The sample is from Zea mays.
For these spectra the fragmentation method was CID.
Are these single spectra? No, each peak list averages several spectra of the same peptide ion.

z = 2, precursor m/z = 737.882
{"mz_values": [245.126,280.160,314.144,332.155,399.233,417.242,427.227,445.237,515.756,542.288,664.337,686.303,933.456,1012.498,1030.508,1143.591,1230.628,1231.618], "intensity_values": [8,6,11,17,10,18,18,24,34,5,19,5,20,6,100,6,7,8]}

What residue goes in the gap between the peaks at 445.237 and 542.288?
The separation is 97.051, consistent with proline (P) at residue mass 97.053.

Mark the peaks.
1030.508 y_9, 515.756 y_9++, 445.237 b_4, 933.456 y_8, 664.337 y_12++, 417.242 a_4, 427.227 b_4-H2O, 332.155 b_3, 314.144 b_3-H2O, 1231.618 y_11 isotope, 245.126 b_2, 1230.628 y_11, 1143.591 y_10, 1012.498 y_9-H2O, 686.303 PPSFEQ internal, 542.288 b_5

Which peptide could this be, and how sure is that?
FPSLPPSFEQTPK, probability 0.99

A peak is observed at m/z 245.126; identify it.
m/z 245.126 corresponds to b_2, i.e. the first 2 residues (FP), charge 1+.

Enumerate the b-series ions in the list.
b2, b3, b4 and b5.